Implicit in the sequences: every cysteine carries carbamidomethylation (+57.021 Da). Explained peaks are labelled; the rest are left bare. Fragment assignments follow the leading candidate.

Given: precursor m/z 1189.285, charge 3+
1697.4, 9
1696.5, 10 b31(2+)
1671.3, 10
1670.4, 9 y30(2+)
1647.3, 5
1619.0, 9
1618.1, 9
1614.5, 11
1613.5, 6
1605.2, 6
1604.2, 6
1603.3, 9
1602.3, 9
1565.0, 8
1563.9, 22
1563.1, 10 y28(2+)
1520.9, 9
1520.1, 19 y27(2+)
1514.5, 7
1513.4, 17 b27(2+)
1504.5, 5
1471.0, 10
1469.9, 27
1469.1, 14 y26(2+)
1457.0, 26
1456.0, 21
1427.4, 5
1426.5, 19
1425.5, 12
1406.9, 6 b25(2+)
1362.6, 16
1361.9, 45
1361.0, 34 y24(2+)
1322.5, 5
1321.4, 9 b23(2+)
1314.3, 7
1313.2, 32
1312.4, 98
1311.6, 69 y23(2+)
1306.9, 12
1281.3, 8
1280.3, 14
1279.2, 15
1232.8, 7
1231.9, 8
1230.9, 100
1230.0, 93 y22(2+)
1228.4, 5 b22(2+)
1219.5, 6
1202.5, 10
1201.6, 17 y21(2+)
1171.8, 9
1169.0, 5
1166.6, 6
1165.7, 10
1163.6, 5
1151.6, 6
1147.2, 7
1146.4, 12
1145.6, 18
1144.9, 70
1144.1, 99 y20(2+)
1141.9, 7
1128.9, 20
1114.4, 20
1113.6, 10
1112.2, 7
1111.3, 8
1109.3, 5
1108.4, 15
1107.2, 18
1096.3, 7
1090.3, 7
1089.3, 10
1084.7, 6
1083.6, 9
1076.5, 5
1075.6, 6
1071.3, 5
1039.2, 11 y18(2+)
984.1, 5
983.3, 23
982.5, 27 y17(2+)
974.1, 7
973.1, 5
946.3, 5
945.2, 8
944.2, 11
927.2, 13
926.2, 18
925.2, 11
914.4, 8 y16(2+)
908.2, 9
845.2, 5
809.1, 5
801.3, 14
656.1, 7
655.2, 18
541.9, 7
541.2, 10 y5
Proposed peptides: {"ILLTSTSEVYGDPLIHPQPETYWGNVNPIGVR": "firm, 99%"}
Explained intensity: 29% | Cleavages seen: 17 of 31 | Precursor neutral mass: 3564.833 Da | Stretches of unproven order: L3-T4, S7-E8, P13-L14, P17-Y22, G24-N25, V26-N27, P28-V31

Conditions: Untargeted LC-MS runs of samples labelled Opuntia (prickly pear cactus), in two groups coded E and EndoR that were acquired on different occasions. The enzyme used for digestion was trypsin. Which fragmentation method? CID. Fragment m/z values are accurate only to about 0.5.